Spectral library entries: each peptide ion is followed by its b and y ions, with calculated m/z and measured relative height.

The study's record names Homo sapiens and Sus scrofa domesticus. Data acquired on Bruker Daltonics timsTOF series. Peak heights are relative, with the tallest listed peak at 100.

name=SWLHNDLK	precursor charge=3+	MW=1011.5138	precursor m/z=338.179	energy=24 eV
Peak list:
	370.208=19.2 <y6^2+>
	375.224=39.4 <y3>
	489.267=71.3 <y4>
	626.326=100.0 <y5>
	638.305=38.3 <b5>
	753.331=45.8 <b6>

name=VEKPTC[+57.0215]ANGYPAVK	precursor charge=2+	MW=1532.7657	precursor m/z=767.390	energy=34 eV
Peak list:
	357.213=97.9 <b3>
	414.271=100.0 <y4>
	555.314=53.7 <b5>
	634.356=66.3 <y6>
	715.344=53.7 <b6>
	748.399=61.0 <y7>
	786.381=47.4 <b7>
	1177.567=57.9 <y11>

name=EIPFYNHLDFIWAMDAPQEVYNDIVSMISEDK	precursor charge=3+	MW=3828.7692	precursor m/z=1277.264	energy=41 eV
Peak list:
	478.214=100.0 <y4>
	591.298=23.3 <y5>
	722.339=14.2 <y6>
	809.371=59.4 <y7>
	823.904=33.8 <b13^2+>
	889.424=20.5 <b14^2+>
	908.439=27.4 <y8>
	933.943=46.1 <y16^2+>
	969.462=30.6 <y17^2+>
	982.456=37.0 <b16^2+>
	1030.982=20.1 <b17^2+>
	1128.014=31.1 <y20^2+>
	1129.531=33.8 <b9>
	1159.533=33.3 <b19^2+>
	1209.067=41.1 <b20^2+>
	1276.600=22.4 <b10>
	1277.596=49.3 <y22^2+>
	1389.684=22.4 <b11>
	1512.725=21.9 <y13>

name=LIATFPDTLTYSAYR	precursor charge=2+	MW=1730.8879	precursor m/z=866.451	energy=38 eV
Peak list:
	227.175=100.0 <b2>
	546.329=72.8 <b5>
	760.362=45.7 <y6>
	859.456=62.0 <b8>
	873.446=10.9 <y7>
	974.494=63.0 <y8>
	1089.521=41.3 <y9>
	1186.574=62.0 <y10>
	1333.642=42.4 <y11>

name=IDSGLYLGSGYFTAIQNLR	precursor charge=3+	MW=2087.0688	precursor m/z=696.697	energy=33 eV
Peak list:
	373.172=68.6 <b4>
	402.246=21.6 <y3>
	486.256=39.2 <b5>
	530.305=80.4 <y4>
	643.389=43.1 <y5>
	649.319=23.5 <b6>
	714.426=100.0 <y6>
	762.403=58.8 <b7>
	815.473=59.8 <y7>
	819.425=36.3 <b8>
	1126.542=20.6 <b11>

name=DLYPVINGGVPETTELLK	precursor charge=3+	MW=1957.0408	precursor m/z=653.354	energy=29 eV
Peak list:
	229.118=40.4 <b2>
	373.281=20.3 <y3>
	392.182=7.7 <b3>
	465.761=100.0 <y8^2+>
	489.234=3.2 <b4>
	603.371=24.2 <y5>
	701.387=21.4 <b6>
	704.419=15.4 <y6>
	783.940=30.9 <y15^2+>
	833.461=21.8 <y7>
	865.472=14.4 <y16^2+>
	872.451=17.2 <b8>
	929.473=16.1 <b9>
	930.514=25.6 <y8>
	1029.583=22.1 <y9>
	1086.604=16.1 <y10>

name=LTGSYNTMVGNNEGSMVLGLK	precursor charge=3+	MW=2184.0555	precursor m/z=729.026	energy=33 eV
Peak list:
	317.218=63.2 <y3>
	660.411=100.0 <y6>
	737.346=67.7 <b7>
	804.465=29.4 <y8>
	868.387=60.3 <b8>
	933.507=33.8 <y9>
	967.455=30.9 <b9>
	1047.550=23.5 <y10>
	1218.615=72.1 <y12>

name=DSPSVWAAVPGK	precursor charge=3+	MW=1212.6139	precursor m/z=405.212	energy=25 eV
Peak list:
	300.119=91.6 <b3>
	301.187=73.2 <y3>
	400.255=26.8 <y4>
	471.293=83.1 <y5>
	486.219=100.0 <b5>
	506.285=70.4 <y10^2+>
	542.330=73.2 <y6>

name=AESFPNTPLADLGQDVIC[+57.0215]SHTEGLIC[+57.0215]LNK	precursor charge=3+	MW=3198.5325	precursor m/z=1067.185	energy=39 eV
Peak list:
	261.156=37.9 <y2>
	288.119=46.1 <b3>
	435.187=48.7 <b4>
	524.279=30.8 <y9^2+>
	532.240=28.7 <b5>
	534.270=44.6 <y4>
	646.283=37.9 <b6>
	647.354=60.0 <y5>
	716.340=21.0 <y12^2+>
	747.331=100.0 <b7>
	760.439=23.1 <y6>
	772.882=30.2 <y13^2+>
	817.460=15.9 <y7>
	822.416=16.9 <y14^2+>
	844.384=19.0 <b8>
	879.929=23.6 <y15^2+>
	943.959=44.1 <y16^2+>
	946.503=22.6 <y8>
	957.468=28.2 <b9>
	972.469=39.5 <y17^2+>
	1028.505=9.2 <b10>
	1029.011=29.2 <y18^2+>
	1047.550=19.5 <y9>
	1086.525=27.7 <y19^2+>
	1122.043=37.9 <y20^2+>
	1143.532=10.8 <b11>
	1178.585=44.6 <y21^2+>
	1184.609=20.0 <y10>
	1227.112=94.3 <y22^2+>
	1256.616=24.1 <b12>
	1277.100=47.2 <b24^2+>
	1277.636=24.6 <y23^2+>
	1334.657=28.7 <y24^2+>
	1383.183=39.0 <y25^2+>
	1544.756=6.2 <y13>
	1564.755=22.6 <y28^2+>

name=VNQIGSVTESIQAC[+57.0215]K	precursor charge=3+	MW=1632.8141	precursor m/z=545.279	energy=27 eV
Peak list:
	307.143=70.1 <y2>
	342.177=77.3 <b3>
	378.181=67.0 <y3>
	418.203=57.7 <y7^2+>
	455.261=35.1 <b4>
	506.239=60.8 <y4>
	512.283=100.0 <b5>
	599.315=56.7 <b6>
	619.323=69.1 <y5>
	698.383=57.7 <b7>
	706.355=19.6 <y6>
	835.398=53.6 <y7>
	936.445=54.6 <y8>

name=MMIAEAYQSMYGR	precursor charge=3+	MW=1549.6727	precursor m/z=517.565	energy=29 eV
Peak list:
	263.088=56.9 <b2>
	376.172=32.1 <b3>
	395.204=76.2 <y3>
	526.244=52.0 <y4>
	576.252=23.8 <b5>
	613.276=100.0 <y5>
	647.289=19.9 <b6>
	741.335=14.4 <y6>
	810.352=50.3 <b7>
	904.398=32.1 <y7>
	975.435=15.5 <y8>
	1175.515=13.3 <y10>
	1288.599=27.1 <y11>

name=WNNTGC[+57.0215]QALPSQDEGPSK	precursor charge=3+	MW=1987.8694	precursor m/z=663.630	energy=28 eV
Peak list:
	331.198=64.6 <y3>
	388.219=36.1 <y4>
	472.720=100.0 <y9^2+>
	516.220=52.4 <b4>
	529.262=87.1 <y10^2+>
	564.780=40.8 <y11^2+>
	632.289=47.6 <y6>
	733.272=28.6 <b6>
	760.347=32.6 <y7>
	847.379=28.6 <y8>
	861.331=32.0 <b7>
	932.368=37.4 <b8>
	944.432=78.9 <y9>
	1045.452=6.1 <b9>
	1128.553=44.2 <y11>
	1472.622=6.1 <b13>